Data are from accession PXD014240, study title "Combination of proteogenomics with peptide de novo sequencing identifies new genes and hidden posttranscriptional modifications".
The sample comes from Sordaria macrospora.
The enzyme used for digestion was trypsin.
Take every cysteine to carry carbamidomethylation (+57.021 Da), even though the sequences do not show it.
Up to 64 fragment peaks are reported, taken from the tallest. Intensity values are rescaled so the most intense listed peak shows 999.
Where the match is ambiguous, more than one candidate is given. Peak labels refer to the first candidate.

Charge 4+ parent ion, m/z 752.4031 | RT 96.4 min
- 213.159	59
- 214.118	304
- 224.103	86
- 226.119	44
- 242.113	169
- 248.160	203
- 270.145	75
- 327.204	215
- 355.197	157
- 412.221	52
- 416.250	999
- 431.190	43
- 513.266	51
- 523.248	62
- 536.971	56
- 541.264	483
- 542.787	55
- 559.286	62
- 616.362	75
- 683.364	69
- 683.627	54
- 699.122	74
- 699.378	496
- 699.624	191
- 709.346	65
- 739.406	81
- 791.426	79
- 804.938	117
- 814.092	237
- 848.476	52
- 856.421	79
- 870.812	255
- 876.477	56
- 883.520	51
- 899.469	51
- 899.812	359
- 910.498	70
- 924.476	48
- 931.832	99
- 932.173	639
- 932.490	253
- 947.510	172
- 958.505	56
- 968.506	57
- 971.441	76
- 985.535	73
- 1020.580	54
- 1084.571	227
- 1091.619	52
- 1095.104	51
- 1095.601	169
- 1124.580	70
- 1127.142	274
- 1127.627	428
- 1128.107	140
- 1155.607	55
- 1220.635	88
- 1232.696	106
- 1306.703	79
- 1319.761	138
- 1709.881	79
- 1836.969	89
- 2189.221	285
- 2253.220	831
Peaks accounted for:
248.16	y2
416.25	y4
616.36	y6
876.48	y8
947.51	y9
1084.57	y10
542.79	y10++
1155.61	y11
791.43	y15++
2253.22	y21
1127.14	y21++
899.47	y26+++
931.83	y27+++
699.12	y27++++
214.12	b2
883.52	y9-CH4SO
1020.58	y10-CH4SO
1091.62	y11-CH4SO
2189.22	y21-CH4SO
1095.10	y21-CH4SO++
224.10	internal PSG-H2O
242.11	internal PSG
270.15	internal PAT
355.20	internal PSGL
431.19	internal PAFD
559.29	internal PAFDK
Match: NVPSGLGEPAFDKLEALLAHAM(+15.99)LSIPATK
Conf.: 90%
Modifications: oxidation on M22
Elemental formula: C135H220N34O41S
Mass error: -2.1 ppm
Bonds covered: 11 of 28
Protein: Chorismate synthase (SMACR_04156, A0A8S8ZSF5)
Location: 350-378
Protein's organism: Sordaria macrospora